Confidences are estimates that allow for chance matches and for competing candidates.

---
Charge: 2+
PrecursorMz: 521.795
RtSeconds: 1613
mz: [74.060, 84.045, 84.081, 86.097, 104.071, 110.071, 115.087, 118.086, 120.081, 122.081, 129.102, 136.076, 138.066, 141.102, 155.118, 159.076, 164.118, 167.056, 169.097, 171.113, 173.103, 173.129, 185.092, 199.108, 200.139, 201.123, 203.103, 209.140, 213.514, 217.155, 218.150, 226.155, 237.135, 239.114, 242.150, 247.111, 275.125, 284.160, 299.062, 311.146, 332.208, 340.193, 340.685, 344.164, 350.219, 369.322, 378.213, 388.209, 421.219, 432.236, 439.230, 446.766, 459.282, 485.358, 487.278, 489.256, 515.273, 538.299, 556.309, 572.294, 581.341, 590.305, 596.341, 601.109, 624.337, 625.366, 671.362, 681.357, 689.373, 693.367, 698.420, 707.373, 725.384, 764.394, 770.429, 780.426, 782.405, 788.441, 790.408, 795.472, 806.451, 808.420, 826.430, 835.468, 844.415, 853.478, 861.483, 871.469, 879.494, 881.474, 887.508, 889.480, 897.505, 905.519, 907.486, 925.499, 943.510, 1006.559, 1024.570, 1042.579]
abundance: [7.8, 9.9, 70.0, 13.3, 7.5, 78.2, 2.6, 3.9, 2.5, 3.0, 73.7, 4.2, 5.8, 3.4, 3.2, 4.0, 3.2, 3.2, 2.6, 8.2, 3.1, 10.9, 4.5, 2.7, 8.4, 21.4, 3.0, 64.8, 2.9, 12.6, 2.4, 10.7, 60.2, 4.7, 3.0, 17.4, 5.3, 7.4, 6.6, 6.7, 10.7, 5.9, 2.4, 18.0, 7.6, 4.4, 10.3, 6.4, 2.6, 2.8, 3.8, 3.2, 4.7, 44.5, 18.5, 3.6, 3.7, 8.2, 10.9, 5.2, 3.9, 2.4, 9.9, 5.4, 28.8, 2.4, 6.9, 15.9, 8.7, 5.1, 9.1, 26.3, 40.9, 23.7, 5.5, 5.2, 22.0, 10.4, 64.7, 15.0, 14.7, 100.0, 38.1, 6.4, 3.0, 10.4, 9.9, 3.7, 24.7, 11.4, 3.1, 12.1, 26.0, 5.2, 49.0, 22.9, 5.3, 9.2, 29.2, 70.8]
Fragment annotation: 118.086 is y1; 217.155 is y2; 556.309 is y5; 693.367 is y6; 806.451 is y7; 905.519 is y8; 237.135 is b2; 350.219 is b3; 487.278 is b4; 624.337 is b5; 725.384 is b6; 826.430 is b7; 925.499 is b8; 538.299 is y5-H2O; 788.441 is y7-H2O; 887.508 is y8-H2O; 332.208 is b3-H2O; 707.373 is b6-H2O; 808.420 is b7-H2O; 907.486 is b8-H2O; 209.140 is a2; 459.282 is a4; 596.341 is a5; 897.505 is a8; 1042.579 is p; 173.129 is internal-TV-CO; 185.092 is internal-TT-H2O; 201.123 is internal-TV; 203.103 is internal-TT; 239.114 is internal-HT; 275.125 is internal-HH; 388.209 is internal-IHH; 439.230 is internal-HTTV; 489.256 is internal-IHHT; 74.060 is immonium T; 86.097 is immonium L/I; 110.071 is immonium H
Possible sequences: {"HVIHHTTVV": 0.99}
Modifications: none
Matched intensity: 54%
Backbone bonds with an ion: 8 of 8
Neutral mass: 1041.575 Da
Stretches of unproven order: none

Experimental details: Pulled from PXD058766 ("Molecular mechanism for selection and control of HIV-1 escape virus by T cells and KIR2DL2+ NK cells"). Species listed for the study: Homo sapiens and Human immunodeficiency virus 1. Experimental condition: strain: CD4.221-C*12:02; material: B lymphoblastoid cells; treatment: HIV-1 NL4-3 PolV472A infection; genotype: virus Pol V472A mutant; time: 3 days post infection; extract: HLA class I peptides (W6/32 immunoprecipitation); fraction: odd fraction pool. There was no protease digestion in this experiment. For these measurements the instrument was Q Exactive HF.